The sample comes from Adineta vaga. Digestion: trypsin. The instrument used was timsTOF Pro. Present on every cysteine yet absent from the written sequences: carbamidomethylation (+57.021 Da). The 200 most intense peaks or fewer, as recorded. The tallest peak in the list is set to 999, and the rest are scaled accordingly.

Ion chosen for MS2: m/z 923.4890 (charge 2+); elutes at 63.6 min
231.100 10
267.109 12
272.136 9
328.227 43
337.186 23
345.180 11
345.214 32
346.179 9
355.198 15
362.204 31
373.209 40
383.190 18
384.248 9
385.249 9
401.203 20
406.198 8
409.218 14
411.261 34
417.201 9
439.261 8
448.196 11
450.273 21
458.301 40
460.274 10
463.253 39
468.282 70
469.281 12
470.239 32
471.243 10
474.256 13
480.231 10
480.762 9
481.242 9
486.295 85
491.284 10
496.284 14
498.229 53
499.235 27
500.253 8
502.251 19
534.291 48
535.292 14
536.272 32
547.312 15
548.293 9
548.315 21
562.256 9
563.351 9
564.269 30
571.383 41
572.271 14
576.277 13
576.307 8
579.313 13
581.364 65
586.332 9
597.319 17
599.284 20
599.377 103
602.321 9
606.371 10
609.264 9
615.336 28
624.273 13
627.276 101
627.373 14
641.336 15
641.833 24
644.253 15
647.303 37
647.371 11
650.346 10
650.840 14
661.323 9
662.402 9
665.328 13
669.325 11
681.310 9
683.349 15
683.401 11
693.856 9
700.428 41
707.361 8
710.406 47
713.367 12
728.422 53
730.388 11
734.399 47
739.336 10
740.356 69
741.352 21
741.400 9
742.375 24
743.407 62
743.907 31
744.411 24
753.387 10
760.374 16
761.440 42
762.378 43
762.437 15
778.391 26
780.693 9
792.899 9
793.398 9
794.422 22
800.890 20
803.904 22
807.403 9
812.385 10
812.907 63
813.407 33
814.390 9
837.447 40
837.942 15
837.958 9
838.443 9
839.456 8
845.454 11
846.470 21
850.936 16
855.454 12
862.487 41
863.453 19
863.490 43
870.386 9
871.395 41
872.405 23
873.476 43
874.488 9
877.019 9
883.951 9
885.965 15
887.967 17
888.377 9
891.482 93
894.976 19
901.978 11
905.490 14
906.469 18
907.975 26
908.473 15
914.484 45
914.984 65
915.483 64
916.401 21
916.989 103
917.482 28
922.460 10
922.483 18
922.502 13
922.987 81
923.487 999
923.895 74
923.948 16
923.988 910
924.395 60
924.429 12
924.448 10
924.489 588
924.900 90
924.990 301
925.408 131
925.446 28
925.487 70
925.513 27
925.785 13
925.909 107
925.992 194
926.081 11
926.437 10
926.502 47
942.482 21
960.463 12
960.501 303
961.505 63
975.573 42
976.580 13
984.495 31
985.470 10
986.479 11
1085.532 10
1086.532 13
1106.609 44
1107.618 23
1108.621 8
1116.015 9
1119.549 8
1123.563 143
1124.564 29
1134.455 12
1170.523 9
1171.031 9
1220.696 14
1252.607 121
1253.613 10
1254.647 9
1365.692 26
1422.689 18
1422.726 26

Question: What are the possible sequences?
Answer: ATSTHELMLTTISDVVK [0.99]

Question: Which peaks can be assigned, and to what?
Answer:
y3-17 328.227
internal MLT 346.179
internal SDVV 401.203
internal TISD 417.201
y4 460.274
a5 470.239
a5 M+1 471.243
internal THEL 481.242
b5 498.229
b5 M+1 499.235
y5 547.312
b6-18 609.264
b6 627.276
b12-18^2 641.336
b12^2 650.346
b13^2 693.856
y13-18^2 734.399
b7 740.356
y13^2 743.407
y13^2 M+1 743.907
y13^2 M+2 744.411
y7 761.440
y7 M+1 762.437
b15^2 800.890
y15^2 837.447
y15^2 M+1 837.942
y15^2 M+2 838.443
y8-17 845.454
y8 862.487
y8 M+1 863.490
b8 871.395
b8 M+1 872.405
y16^2 887.967
parent-18^2 914.484
parent-17^2 914.984
parent-17^2 M+1 915.483
parent^2 923.487
parent^2 M+1 923.988
y9 975.573
y9 M+1 976.580
b9 984.495
b10 1085.532
b10 M+1 1086.532
y10 1106.609
y10 M+1 1107.618
y10 M+2 1108.621

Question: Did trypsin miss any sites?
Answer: No missed cleavages.

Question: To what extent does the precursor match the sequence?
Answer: Since the calculated m/z is 923.4850, the error works out to +4.4 ppm.